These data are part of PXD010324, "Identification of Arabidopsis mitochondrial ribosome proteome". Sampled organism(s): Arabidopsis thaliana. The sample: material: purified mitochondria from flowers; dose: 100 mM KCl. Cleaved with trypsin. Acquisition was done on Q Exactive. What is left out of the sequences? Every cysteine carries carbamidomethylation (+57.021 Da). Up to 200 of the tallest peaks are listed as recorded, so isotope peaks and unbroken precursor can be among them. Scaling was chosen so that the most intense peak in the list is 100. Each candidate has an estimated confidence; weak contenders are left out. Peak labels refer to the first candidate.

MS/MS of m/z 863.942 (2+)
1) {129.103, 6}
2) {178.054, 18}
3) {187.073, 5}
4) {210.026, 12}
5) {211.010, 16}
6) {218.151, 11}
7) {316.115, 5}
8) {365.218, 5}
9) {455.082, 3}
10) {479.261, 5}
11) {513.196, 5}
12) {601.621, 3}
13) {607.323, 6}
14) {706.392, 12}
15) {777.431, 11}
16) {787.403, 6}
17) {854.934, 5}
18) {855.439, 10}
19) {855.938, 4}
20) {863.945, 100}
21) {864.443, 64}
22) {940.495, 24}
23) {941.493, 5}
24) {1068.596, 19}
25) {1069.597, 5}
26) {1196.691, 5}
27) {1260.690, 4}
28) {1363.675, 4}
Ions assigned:
129.103,y1-H2O
187.073,b2
218.151,y2
316.115,b3
365.218,y3
479.261,y4
513.196,b5-H2O
607.323,y5
706.392,y6
777.431,y7
787.403,b7
854.934,prec-H2O 2+
855.439,prec-NH3 2+
855.938,prec-NH3 2+ iso1
863.945,prec 2+
864.443,prec 2+ iso1
940.495,y8
941.493,y8 iso1
1068.596,y9
1069.597,y9 iso1
1196.691,y10
Rank 1: DAENTKKYAVQNFAK
Probability correct: 0.99
Modifications: none | Elemental formula: C76H119N21O25 | Monoisotopic mass: 1725.8686 Da | Explained intensity: 84% | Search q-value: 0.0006 | Observed mass: 1725.869 Da